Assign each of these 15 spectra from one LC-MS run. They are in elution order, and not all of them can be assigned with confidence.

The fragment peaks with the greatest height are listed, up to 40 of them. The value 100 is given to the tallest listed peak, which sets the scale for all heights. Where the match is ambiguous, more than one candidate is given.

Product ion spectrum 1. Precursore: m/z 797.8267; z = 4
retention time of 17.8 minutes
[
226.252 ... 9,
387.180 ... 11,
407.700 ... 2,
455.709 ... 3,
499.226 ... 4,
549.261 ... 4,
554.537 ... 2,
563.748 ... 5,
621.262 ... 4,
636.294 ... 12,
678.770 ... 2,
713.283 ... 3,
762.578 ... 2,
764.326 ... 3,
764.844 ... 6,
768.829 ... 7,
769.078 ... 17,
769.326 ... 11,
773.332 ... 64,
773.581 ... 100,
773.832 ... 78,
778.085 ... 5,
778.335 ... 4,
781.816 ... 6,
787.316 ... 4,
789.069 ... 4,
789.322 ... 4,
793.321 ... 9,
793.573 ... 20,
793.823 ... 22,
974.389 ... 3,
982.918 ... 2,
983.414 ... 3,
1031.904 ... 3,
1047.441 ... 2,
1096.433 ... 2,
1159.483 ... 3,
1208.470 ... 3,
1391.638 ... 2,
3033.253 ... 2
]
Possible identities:
* (pyro)-QPNTRPHGSGSTSTHHS(ph)DDESHHSGTSER (90%)
Fragment annotation:
y7 2+: 387.18
b7 2+: 407.70
y8 2+: 455.71
y9 2+: 499.23
y5: 549.26
y10 2+: 563.75
y11 2+: 621.26
y6: 636.29
y12 2+: 678.77
y13-H3PO4 2+: 713.28
b15 2+: 764.84
parent-H3PO4 4+: 773.33
parent-H3PO4 4+ M+1: 773.58
parent-H3PO4 4+ M+2: 773.83
y14-H3PO4 2+: 781.82
parent-H2O 4+: 793.32
parent-NH3 4+: 793.57
parent-NH3 4+ M+1: 793.82
b18 2+: 974.39
b19-H3PO4 2+: 982.92
b19-H3PO4 2+ M+1: 983.41
b19 2+: 1031.90
b20-H3PO4 2+: 1047.44
b20 2+: 1096.43
b22-H3PO4 2+: 1159.48
b22 2+: 1208.47
b14: 1391.64

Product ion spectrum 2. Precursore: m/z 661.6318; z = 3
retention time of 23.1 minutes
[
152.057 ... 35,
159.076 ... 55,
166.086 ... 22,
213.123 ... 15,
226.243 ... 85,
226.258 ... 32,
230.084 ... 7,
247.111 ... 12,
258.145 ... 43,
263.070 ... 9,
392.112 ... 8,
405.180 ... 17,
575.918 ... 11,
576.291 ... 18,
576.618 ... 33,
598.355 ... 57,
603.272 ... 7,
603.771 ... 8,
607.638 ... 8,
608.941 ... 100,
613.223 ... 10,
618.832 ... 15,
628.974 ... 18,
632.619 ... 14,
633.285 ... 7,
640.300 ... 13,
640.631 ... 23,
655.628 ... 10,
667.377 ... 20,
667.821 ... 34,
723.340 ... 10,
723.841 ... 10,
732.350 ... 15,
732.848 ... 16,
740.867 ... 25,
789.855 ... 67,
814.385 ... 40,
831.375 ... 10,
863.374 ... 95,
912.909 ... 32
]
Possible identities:
* SAVM(ox)DEPETNKS(ph)PPKEK (90%)
Fragment annotation:
b2: 159.08
internal-VM(ox): 247.11
b3: 258.15
internal-M(ox)D: 263.07
internal-M(ox)DE: 392.11
b4: 405.18
y14 3+: 575.92
y5: 598.36
y15 3+: 608.94
y11-H3PO4 2+: 618.83
parent-H3PO4 3+: 628.97
y16 3+: 632.62
parent-CH4SO 3+: 640.30
parent-CH4SO 3+ M+1: 640.63
parent-H2O 3+: 655.63
y6-H3PO4: 667.38
y11 2+: 667.82
y12-H2O 2+: 723.34
y12-H2O 2+ M+1: 723.84
y13-H3PO4 2+: 740.87
y13 2+: 789.86
y14-H3PO4 2+: 814.39
y14-CH4SO 2+: 831.38
y14 2+: 863.37
y15 2+: 912.91

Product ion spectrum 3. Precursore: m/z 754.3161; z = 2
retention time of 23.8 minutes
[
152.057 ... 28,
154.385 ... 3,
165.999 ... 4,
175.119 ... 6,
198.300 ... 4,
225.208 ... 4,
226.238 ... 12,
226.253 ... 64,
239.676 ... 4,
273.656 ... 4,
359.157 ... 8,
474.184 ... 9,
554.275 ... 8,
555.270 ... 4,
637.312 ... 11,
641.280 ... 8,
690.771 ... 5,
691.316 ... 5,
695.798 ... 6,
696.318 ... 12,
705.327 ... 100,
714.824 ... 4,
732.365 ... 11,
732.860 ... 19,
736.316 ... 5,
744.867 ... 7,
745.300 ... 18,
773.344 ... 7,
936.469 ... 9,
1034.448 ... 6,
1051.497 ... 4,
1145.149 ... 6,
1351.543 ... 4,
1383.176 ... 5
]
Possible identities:
* KDDDGNKT(ph)FTMR (95%)
Fragment annotation:
y1: 175.12
b3: 359.16
b4: 474.18
y4: 554.28
y5-H3PO4: 637.31
y11-H3PO4 2+: 641.28
parent-H3PO4 2+: 705.33
b7: 773.34
y8-H3PO4: 936.47
y8: 1034.45
y9-H3PO4: 1051.50

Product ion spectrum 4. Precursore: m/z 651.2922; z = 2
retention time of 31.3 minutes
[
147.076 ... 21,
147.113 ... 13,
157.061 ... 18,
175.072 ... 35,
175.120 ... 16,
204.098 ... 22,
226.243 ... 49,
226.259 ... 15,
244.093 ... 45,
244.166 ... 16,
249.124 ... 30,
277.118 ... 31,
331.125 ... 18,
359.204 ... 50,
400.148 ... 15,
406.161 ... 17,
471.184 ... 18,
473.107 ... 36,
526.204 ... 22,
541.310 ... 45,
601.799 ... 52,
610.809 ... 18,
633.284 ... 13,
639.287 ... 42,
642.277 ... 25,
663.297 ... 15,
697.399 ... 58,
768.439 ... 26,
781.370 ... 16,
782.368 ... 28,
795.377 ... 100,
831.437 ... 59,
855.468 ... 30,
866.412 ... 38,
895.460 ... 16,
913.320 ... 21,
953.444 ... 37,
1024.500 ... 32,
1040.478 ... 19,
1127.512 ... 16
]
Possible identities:
* SSSSSAGVLS(ph)PSR (98%)
Fragment annotation:
a2: 147.08
b2-H2O: 157.06
b2: 175.07
y1: 175.12
b3-H2O: 244.09
b4-H2O: 331.13
y3: 359.20
y4: 526.20
y5-H3PO4: 541.31
y5: 639.29
b8: 663.30
y7-H3PO4: 697.40
y8-H3PO4: 768.44
y7: 795.38
y9-H3PO4: 855.47
y8: 866.41
y9: 953.44
y10: 1040.48
y11: 1127.51

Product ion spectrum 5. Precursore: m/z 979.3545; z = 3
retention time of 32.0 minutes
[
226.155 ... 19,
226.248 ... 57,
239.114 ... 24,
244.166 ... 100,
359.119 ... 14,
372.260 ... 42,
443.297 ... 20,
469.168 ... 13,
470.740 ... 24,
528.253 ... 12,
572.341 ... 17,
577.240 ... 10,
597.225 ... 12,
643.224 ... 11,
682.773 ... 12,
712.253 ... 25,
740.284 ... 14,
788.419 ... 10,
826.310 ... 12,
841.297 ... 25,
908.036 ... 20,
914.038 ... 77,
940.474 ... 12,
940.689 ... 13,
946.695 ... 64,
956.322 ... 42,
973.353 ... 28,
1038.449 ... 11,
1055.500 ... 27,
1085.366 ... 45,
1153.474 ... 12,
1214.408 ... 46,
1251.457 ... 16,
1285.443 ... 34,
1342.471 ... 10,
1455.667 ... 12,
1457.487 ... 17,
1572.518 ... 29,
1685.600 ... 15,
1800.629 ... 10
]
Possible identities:
* HTDDQDEDEEAGDDIDT(ph)S(ph)SEEAKPK (65%)
* HTDDQDEDEEAGDDIDTS(ph)S(ph)EEAKPK (25%)
* HTDDQDEDEEAGDDIDT(ph)SS(ph)EEAKPK (10%)
Fragment annotation under the best match:
y2-H2O: 226.16
b2: 239.11
y2: 244.17
internal-DDQ: 359.12
y3: 372.26
y4: 443.30
b4: 469.17
y5: 572.34
y10-H3PO4 2+: 577.24
b5: 597.23
b11 2+: 643.22
y11 2+: 682.77
b6: 712.25
y12 2+: 740.28
y7: 788.42
y14 2+: 826.31
b7: 841.30
parent-H3PO4 3+: 946.70
b8: 956.32
parent-H2O 3+: 973.35
y9-H3PO4: 1038.45
b9: 1085.37
y10-H3PO4: 1153.47
b10: 1214.41
y10: 1251.46
b11: 1285.44
b12: 1342.47
b13: 1457.49
b14: 1572.52
b15: 1685.60
b16: 1800.63

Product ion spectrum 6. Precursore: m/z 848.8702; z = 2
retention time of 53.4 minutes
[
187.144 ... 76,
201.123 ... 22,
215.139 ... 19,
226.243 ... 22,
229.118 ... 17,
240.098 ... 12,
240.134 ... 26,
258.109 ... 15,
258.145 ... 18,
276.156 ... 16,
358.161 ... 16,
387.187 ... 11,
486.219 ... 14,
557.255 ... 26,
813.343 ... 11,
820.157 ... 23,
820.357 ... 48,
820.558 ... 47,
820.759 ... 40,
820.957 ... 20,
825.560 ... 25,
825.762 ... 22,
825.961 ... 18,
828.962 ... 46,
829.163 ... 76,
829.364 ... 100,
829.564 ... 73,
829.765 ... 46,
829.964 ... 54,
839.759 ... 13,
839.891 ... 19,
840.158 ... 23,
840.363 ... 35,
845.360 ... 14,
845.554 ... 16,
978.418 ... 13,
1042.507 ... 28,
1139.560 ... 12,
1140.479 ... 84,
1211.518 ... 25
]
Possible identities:
* DIEQAPTESDSLS(ph)PK (75%)
* DIEQAPTESDS(ph)LSPK (10%)
* DIEQAPTES(ph)DSLSPK (5%)
Fragment annotation under the best match:
a2: 201.12
b2: 229.12
b3: 358.16
b4: 486.22
b5: 557.26
y7: 813.34
parent-NH3 2+: 840.36
y10-H3PO4: 1042.51
y10: 1140.48
y11: 1211.52

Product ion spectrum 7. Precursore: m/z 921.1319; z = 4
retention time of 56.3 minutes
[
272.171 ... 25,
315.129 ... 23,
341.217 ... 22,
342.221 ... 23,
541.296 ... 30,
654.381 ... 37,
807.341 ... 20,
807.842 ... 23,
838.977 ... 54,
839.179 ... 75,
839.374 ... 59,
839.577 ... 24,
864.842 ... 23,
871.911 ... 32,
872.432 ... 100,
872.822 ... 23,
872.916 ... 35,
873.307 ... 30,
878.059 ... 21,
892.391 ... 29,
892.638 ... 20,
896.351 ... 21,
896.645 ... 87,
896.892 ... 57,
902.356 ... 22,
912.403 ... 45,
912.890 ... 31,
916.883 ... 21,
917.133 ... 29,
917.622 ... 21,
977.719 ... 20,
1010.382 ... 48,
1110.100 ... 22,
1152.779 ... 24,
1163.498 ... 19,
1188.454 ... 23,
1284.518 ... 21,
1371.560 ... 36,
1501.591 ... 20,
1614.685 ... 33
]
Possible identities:
* LIEGQISAS(ph)PASEEAGQNGHHASS(ph)PQAEEM(ox)GETR (20%)
* LIEGQISAS(ph)PASEEAGQNGHHAS(ph)SPQAEEM(ox)GETR (10%)
* LIEGQISAS(ph)PASEEAGQNGHHASSPQAEEM(ox)GET(ph)R (5%)
Fragment annotation under the best match:
b5: 541.30
b6: 654.38
parent-H3PO4 4+: 896.65
parent-H3PO4 4+ M+1: 896.89
parent-NH3 4+: 916.88
parent-NH3 4+ M+1: 917.13
y10: 1163.50
y31-H3PO4 2+: 1614.69

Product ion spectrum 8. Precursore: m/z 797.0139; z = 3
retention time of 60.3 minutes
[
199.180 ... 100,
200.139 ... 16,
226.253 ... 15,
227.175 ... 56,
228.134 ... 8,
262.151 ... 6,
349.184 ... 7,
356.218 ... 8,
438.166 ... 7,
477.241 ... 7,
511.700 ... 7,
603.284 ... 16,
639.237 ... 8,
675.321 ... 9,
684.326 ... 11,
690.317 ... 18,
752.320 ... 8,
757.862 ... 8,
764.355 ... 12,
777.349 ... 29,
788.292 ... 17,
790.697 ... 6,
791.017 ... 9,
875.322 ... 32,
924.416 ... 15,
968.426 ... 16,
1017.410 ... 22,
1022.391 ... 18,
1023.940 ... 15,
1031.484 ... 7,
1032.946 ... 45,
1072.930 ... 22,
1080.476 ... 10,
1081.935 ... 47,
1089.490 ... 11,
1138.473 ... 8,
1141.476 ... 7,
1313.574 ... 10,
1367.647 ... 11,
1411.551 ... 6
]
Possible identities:
* LLEGEDAHLSSSQFSSGS(ph)QSSR (95%)
Fragment annotation:
a2: 199.18
b2: 227.18
y2: 262.15
y3: 349.18
b3: 356.22
y8 2+: 438.17
y4: 477.24
y9 2+: 511.70
y6-H3PO4: 603.28
b13-H2O 2+: 675.32
b13 2+: 684.33
y7-H3PO4: 690.32
b14 2+: 757.86
parent-H3PO4 3+: 764.36
y8-H3PO4: 777.35
y7: 788.29
parent-H2O 3+: 791.02
y8: 875.32
y9-H3PO4: 924.42
y19-H3PO4 2+: 968.43
y19 2+: 1017.41
y9: 1022.39
y20-H3PO4 2+: 1032.95
y20-H2O 2+: 1072.93
y20 2+: 1081.94
y21-H3PO4 2+: 1089.49
y21 2+: 1138.47
y13-H3PO4: 1313.57
b13: 1367.65
y13: 1411.55

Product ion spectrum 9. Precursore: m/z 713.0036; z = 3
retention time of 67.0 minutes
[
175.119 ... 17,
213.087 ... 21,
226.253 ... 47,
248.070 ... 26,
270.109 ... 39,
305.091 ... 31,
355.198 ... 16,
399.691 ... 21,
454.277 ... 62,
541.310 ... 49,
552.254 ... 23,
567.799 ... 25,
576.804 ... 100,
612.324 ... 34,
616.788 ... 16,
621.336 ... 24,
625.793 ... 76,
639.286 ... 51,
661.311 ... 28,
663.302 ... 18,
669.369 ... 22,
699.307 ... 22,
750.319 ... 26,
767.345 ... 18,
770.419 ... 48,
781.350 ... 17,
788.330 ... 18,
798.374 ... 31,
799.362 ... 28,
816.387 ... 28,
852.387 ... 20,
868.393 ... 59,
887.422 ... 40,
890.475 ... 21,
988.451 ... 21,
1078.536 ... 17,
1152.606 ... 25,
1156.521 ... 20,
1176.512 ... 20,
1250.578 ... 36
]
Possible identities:
* NGTQNTTVAPDGLTQSPS(ph)LR (90%)
Fragment annotation:
y1: 175.12
internal-PD: 213.09
internal-PDG: 270.11
y4-H3PO4: 454.28
y5-H3PO4: 541.31
y4: 552.25
y11-H3PO4 2+: 576.80
y12-H3PO4 2+: 612.32
y11-H2O 2+: 616.79
y11 2+: 625.79
y5: 639.29
y12 2+: 661.31
y6-H3PO4: 669.37
b7-H2O: 699.31
y6-NH3: 750.32
y6: 767.35
y7-H3PO4: 770.42
b8-H2O: 798.37
b8-NH3: 799.36
b8: 816.39
y7: 868.39
b9: 887.42
y11-H3PO4: 1152.61
b12: 1156.52
y11: 1250.58

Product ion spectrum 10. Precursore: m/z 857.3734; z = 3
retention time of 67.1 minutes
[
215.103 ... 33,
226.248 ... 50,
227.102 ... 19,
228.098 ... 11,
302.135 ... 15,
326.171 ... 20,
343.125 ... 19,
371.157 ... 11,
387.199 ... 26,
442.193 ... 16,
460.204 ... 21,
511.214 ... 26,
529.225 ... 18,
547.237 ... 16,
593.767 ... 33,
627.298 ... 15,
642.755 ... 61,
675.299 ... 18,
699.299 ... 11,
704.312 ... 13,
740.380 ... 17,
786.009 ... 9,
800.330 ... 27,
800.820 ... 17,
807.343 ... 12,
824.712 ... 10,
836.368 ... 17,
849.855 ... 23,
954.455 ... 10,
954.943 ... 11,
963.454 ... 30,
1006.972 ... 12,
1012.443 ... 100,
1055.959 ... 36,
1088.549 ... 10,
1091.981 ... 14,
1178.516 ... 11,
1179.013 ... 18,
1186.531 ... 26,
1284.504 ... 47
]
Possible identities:
* VDSSASPEVVSDLPPSS(ph)PKGS(ph)PDR (75%)
* VDSSASPEVVSDLPPS(ph)SPKGS(ph)PDR (15%)
Fragment annotation under the best match:
b2: 215.10
internal-PE: 227.10
b3: 302.14
internal-PEV: 326.17
b4-H2O: 371.16
y3: 387.20
b5-H2O: 442.19
b5: 460.20
b6-H2O: 529.23
b6: 547.24
y11-H3PO4 2+: 593.77
internal-PEVVSD: 627.30
y11 2+: 642.76
y12 2+: 699.30
y22 3+: 786.01
y14 2+: 800.33
parent-H3PO4 3+: 824.71
y7: 836.37
y15 2+: 849.86
y18-H3PO4 2+: 963.45
y19-H3PO4 2+: 1006.97
y18 2+: 1012.44
y19 2+: 1055.96
y22 2+: 1178.52
y22 2+ M+1: 1179.01
y11-H3PO4: 1186.53
y11: 1284.50

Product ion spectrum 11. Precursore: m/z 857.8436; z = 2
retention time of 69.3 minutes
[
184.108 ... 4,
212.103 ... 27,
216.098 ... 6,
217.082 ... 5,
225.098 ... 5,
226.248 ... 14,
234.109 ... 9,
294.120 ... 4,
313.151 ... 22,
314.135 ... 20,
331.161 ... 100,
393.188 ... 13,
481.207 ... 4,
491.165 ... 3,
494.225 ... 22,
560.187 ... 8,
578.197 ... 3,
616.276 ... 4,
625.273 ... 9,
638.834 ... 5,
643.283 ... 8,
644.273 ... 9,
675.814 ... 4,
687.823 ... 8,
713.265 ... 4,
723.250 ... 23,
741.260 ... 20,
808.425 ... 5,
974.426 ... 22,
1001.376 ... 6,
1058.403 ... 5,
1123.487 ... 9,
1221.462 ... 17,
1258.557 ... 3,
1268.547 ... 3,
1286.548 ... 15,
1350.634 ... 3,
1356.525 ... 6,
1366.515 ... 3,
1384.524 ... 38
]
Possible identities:
* SHS(ph)VSYPYGYYPNT (98%)
Fragment annotation:
internal-PN-CO: 184.11
internal-PN: 212.10
y2-H2O: 216.10
y2-NH3: 217.08
b2: 225.10
y2: 234.11
b3-H3PO4: 294.12
y3-H2O: 313.15
y3-NH3: 314.14
y3: 331.16
b4-H3PO4: 393.19
internal-YPYG: 481.21
b4: 491.17
y4: 494.23
b5-H2O: 560.19
b5: 578.20
b6-H3PO4: 643.28
internal-PYGYY: 644.27
a6: 713.27
b6-H2O: 723.25
b6: 741.26
y8: 974.43
b8: 1001.38
b9: 1058.40
b10-H3PO4: 1123.49
b10: 1221.46
b11-H3PO4: 1286.55
a11: 1356.53
b11-H2O: 1366.52
b11: 1384.52

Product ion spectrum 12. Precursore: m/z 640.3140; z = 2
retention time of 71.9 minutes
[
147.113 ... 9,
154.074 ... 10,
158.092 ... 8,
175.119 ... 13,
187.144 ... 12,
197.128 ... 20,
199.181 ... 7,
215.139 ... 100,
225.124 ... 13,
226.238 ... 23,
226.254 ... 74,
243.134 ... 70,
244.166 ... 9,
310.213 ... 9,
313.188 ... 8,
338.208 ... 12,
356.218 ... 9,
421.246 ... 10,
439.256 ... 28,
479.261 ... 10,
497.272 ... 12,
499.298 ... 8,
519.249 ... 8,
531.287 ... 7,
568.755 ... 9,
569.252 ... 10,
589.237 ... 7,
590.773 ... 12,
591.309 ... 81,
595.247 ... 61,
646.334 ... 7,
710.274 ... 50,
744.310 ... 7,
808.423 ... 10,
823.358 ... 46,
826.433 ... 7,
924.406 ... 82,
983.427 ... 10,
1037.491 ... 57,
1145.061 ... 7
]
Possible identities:
* EIITLDPSS(ph)PK (90%)
* EIITLDPS(ph)SPK (5%)
Fragment annotation under the best match:
y1: 147.11
a2: 215.14
b2-H2O: 225.12
b2: 243.13
y2: 244.17
y3-H3PO4: 313.19
b3-H2O: 338.21
b3: 356.22
b4-H2O: 439.26
y5-H3PO4: 497.27
y9 2+: 519.25
y5: 595.25
y6: 710.27
y7: 823.36
y8-H3PO4: 826.43
y8: 924.41
y9: 1037.49

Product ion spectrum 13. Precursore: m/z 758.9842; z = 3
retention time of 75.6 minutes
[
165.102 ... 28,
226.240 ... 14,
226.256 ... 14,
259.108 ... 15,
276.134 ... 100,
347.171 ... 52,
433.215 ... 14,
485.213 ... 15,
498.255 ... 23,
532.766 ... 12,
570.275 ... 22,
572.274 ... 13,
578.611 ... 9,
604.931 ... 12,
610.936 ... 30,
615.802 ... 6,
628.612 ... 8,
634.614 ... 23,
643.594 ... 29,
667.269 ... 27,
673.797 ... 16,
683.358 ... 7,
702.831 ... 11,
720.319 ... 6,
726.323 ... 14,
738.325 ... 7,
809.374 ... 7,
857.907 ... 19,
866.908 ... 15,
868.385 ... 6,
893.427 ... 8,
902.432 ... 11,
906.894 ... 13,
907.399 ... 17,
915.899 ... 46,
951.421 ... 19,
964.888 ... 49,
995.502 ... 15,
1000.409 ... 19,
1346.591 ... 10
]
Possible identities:
* FQAPGGGS(ph)FPSS(ph)PSQIHSGGGR (85%)
* FQAPGGGSFPS(ph)S(ph)PSQIHSGGGR (5%)
Fragment annotation under the best match:
b2-NH3: 259.11
b2: 276.13
b3: 347.17
y5: 433.22
y10 2+: 498.26
y11-H3PO4 2+: 532.77
y6: 570.28
y19 3+: 643.59
y20 3+: 667.27
y13 2+: 673.80
y7: 683.36
parent-H3PO4 3+: 726.32
y14-H2O 2+: 738.33
y19-H3PO4 2+: 915.90
y20-H3PO4 2+: 951.42
y19 2+: 964.89
y10: 995.50
y20 2+: 1000.41
y13: 1346.59

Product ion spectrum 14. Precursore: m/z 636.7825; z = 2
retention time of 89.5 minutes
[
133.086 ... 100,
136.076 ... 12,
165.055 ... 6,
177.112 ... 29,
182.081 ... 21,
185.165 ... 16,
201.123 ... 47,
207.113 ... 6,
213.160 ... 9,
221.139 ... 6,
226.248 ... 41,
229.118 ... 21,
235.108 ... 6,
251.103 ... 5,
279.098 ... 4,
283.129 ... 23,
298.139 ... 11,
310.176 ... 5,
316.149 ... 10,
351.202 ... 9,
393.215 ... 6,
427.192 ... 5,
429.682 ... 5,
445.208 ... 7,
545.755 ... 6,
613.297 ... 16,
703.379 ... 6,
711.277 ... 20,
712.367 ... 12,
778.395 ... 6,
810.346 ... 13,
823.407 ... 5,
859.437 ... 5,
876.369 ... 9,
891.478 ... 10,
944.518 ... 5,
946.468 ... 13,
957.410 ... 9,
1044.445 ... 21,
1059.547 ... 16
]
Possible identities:
* DLSFVGYT(ph)YK (99%)
Fragment annotation:
Y immonium: 136.08
a2: 201.12
internal-SF-CO: 207.11
b2: 229.12
internal-SF: 235.11
b3-H2O: 298.14
y2: 310.18
b3: 316.15
y3-H3PO4: 393.22
b4-H2O: 445.21
y5-H3PO4: 613.30
y5: 711.28
y6-H3PO4: 712.37
y6: 810.35
y7-H3PO4: 859.44
y8-H3PO4: 946.47
y7: 957.41
y8: 1044.45
y9-H3PO4: 1059.55

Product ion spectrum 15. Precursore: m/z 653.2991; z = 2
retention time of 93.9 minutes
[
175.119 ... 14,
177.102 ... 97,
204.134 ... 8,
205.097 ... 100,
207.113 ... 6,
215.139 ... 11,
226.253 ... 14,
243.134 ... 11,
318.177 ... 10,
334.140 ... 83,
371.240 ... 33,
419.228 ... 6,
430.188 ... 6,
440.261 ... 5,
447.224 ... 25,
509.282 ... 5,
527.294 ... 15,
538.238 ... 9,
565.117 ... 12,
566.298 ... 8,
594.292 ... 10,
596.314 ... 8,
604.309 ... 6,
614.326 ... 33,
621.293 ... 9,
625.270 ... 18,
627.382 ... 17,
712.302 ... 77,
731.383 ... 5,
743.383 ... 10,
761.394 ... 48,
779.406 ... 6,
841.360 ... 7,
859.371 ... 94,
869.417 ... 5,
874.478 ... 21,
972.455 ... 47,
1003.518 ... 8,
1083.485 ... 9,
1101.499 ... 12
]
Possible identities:
* GFELFSSS(ph)PVR (99%)
Fragment annotation:
y1: 175.12
a2: 177.10
b2: 205.10
internal-EL-CO: 215.14
internal-EL: 243.13
b3: 334.14
y3: 371.24
a4: 419.23
y7 2+: 430.19
y4-H3PO4: 440.26
b4: 447.22
y5-H3PO4: 527.29
y4: 538.24
a5: 566.30
b5: 594.29
parent-H3PO4 2+: 604.31
y6-H3PO4: 614.33
y5: 625.27
y6: 712.30
y7-H3PO4: 761.39
y7-H2O: 841.36
y7: 859.37
y8-H3PO4: 874.48
y8: 972.46
y9-H3PO4: 1003.52
y9-H2O: 1083.49
y9: 1101.50

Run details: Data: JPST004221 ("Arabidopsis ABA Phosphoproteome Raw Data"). The sample originates from Arabidopsis thaliana. Phosphopeptides enriched by HAMMOC (hydroxy acid-modified metal oxide chromatography); label-free quantification by data-dependent acquisition on a Q Exactive. Recorded for this sample: strain: Col-0; genotype: wild type; material: root; treatment: abscisic acid (ABA); dose: 50 µM; time: 0 min; extract: phosphopeptide enrichment (HAMMOC). Digestion enzyme: trypsin. Acquisition details: instrument Q Exactive, fragmentation HCD.